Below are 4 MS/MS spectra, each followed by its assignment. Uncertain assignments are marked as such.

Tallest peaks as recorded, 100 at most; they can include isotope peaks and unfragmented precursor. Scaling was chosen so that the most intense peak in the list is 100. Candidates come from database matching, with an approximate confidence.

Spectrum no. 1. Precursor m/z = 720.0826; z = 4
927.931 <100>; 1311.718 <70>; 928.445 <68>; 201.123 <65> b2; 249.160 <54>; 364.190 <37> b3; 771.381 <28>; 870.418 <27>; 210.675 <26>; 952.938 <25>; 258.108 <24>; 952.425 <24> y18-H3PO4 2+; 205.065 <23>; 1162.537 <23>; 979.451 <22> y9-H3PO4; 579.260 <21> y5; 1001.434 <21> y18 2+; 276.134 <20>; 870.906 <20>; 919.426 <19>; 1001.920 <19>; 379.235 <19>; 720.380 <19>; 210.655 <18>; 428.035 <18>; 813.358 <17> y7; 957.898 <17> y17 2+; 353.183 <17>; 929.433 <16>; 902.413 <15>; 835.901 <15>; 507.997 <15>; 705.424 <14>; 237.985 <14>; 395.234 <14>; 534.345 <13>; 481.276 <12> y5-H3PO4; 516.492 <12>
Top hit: TVYLQSALSSSTSAEKFPS[Phospho]PHPS[Phospho]PAK 65%; else TVYLQSALSSSTS[Phospho]AEKFPSPHPS[Phospho]PAK 5%; else TVYLQSALSSS[Phospho]TSAEKFPSPHPS[Phospho]PAK 5%

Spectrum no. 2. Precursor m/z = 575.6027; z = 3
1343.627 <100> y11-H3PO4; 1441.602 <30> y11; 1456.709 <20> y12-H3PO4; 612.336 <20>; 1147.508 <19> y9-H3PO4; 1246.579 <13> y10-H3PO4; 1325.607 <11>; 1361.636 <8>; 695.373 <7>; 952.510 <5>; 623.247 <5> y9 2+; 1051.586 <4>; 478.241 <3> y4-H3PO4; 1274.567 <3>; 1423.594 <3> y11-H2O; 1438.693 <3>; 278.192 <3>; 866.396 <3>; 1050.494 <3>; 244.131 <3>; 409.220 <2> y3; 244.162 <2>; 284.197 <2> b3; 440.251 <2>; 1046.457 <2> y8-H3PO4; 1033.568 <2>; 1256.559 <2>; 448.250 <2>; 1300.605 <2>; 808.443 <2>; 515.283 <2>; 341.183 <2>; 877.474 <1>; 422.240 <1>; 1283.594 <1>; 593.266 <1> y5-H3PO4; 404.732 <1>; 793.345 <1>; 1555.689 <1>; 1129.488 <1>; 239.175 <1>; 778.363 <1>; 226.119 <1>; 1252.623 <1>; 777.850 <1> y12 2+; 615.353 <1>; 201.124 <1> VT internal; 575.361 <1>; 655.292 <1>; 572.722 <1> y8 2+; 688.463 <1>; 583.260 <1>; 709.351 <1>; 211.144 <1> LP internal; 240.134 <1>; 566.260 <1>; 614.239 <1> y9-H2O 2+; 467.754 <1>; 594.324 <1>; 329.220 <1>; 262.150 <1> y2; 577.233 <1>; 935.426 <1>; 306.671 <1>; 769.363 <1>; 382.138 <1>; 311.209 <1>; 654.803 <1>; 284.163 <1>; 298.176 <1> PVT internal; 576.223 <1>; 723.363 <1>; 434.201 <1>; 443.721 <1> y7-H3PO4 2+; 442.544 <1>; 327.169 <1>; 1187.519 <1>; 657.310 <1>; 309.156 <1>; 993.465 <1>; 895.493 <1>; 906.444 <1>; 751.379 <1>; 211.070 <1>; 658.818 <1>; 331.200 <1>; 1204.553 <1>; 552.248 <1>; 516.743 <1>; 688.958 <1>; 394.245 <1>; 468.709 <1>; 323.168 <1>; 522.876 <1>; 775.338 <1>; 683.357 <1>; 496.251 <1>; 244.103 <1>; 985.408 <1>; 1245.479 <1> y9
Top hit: AVLPVTC[Carbamidomethyl]HRDS[Phospho]FSR 85%; else AVLPVT[Phospho]C[Carbamidomethyl]HRDSFSR 5%; else AVLPVTC[Carbamidomethyl]HRDSFS[Phospho]R 5%

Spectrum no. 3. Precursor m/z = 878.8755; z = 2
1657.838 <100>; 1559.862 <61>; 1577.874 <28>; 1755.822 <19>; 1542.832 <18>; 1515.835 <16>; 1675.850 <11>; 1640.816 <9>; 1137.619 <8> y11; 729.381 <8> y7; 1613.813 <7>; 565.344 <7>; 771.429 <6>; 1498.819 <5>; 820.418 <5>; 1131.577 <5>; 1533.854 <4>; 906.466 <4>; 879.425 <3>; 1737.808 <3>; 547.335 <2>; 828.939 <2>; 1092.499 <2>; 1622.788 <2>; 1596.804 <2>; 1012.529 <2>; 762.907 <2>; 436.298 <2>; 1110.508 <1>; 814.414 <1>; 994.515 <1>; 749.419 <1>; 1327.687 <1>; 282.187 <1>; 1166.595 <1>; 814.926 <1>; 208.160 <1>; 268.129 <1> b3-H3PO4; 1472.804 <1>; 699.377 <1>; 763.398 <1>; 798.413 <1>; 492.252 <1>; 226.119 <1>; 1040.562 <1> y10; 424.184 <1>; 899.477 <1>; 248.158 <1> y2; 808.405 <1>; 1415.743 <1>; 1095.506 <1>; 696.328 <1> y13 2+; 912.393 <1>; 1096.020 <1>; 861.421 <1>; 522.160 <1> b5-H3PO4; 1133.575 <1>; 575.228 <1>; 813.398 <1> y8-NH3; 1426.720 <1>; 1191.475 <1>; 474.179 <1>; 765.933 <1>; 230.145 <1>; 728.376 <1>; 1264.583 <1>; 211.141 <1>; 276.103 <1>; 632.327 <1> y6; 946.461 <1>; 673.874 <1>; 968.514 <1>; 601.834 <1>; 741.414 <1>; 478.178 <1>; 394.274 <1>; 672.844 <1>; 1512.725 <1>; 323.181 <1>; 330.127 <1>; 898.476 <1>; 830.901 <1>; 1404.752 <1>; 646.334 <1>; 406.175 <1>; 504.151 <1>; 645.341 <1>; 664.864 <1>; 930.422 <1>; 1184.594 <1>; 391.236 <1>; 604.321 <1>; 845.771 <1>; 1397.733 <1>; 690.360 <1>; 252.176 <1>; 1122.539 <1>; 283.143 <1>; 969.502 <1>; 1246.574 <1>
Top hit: T[Phospho]PSSS[Phospho]PPITPPASETK 40%; else T[Phospho]PSS[Phospho]SPPITPPASETK 5%

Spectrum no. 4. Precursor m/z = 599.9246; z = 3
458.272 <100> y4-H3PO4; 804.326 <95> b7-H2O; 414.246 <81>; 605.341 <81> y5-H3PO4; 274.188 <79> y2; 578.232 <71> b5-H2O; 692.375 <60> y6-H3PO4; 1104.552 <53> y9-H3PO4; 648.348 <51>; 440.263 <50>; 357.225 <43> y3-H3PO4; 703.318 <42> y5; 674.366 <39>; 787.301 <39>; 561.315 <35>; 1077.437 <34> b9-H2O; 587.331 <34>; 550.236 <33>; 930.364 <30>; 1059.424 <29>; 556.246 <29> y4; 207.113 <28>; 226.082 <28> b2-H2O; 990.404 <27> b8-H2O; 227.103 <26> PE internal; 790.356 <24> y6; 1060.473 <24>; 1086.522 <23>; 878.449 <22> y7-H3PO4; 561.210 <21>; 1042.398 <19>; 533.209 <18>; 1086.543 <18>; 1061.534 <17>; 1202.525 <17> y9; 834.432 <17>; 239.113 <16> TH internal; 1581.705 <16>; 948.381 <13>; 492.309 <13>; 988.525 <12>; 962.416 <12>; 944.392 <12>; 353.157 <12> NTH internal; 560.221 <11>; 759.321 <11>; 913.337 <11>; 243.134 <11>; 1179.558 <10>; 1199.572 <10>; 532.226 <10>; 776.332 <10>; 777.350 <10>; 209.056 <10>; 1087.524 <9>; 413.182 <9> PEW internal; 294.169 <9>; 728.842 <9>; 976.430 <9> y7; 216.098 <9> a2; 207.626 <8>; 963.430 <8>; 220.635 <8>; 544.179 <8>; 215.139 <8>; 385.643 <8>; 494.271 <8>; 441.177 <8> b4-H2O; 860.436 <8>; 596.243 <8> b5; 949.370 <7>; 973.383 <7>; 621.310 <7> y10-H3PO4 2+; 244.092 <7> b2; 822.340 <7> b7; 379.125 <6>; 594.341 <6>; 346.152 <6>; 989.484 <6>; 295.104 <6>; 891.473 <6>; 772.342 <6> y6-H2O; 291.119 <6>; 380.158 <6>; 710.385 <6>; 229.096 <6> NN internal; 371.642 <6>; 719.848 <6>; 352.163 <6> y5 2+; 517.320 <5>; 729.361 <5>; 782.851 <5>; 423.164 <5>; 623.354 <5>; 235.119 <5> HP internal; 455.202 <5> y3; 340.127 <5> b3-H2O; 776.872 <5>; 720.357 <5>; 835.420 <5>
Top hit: ENNTHPEWSFTT[Phospho]VR 99%

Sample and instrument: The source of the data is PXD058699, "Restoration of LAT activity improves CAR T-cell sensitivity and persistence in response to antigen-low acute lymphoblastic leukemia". The sample originates from Homo sapiens. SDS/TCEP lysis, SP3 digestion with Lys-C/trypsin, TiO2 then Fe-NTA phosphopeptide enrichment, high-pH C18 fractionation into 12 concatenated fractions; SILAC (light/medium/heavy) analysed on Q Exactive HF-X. Digestion: trypsin. For these measurements the instrument was Q Exactive HF-X. Fragments with a clear isotope pattern were recalculated as singly charged ions.